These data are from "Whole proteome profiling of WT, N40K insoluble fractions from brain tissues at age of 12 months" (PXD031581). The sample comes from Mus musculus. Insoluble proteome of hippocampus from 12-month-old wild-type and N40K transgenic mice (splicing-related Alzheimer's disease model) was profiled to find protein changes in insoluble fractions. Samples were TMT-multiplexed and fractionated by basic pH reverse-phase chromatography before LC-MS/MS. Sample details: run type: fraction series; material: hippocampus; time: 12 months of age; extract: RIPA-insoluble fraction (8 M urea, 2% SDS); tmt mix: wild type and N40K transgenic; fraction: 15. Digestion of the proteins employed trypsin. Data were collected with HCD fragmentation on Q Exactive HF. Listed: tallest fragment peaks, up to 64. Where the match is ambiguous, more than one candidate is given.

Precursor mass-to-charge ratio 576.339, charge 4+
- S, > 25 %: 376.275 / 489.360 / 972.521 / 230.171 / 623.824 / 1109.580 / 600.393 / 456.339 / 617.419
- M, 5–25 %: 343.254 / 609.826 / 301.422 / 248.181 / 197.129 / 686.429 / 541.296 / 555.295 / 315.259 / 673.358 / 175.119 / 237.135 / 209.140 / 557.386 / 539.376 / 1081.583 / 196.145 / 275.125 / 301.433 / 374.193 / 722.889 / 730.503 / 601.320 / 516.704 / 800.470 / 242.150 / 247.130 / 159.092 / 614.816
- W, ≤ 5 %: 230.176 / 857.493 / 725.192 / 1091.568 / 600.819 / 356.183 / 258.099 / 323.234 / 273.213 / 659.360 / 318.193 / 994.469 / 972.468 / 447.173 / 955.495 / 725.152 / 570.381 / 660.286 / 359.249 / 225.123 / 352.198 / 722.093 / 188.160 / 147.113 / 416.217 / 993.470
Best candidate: [+229.1629]-IITENGDHHVVQLQLK[+229.1629] (confidence 99%)
Modifications: a TMT 6/10/11-plex tag on the N-terminus and a TMT 6/10/11-plex tag on K16 | Formula: C97[13C]8H174N26[15N]2O29 | Monoisotopic mass: 2301.3211 Da | Share of listed intensity explained: 76% | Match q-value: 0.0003 | Protein match: Plexin-A4 (Plxna4, Q80UG2) | Location: 622-637 | Organism: Mus musculus | Precursor neutral mass: 2301.327 Da | Stretches of unproven order: none
Interpreted peaks:
376.275  y1 +K[+229.1629]
489.360  y2 +L
617.419  y3 +Q
730.503  y4 +L
343.254  b1 +[+229.1629]-I
456.339  b2 +I
557.386  b3 +T
686.429  b4 +E
800.470  b5 +N
857.493  b6 +G
972.521  b7 +D
1109.580  b8 +H
555.295  b8(2+)
623.824  b9(2+) +H
416.217  b9(3+)
673.358  b10(2+) +V
722.889  b11(2+) +V
359.249  y1-NH3
600.393  y3-NH3
539.376  b3-H2O
955.495  b7-NH3
1091.568  b8-H2O
614.816  b9-H2O(2+)
315.259  a1
1081.583  a8
209.140  HV-CO internal
237.135  HV internal
242.150  QL internal
247.130  HH-CO internal
275.125  HH internal
374.193  HHV internal
447.173  GDHH internal
230.171  cleaved tag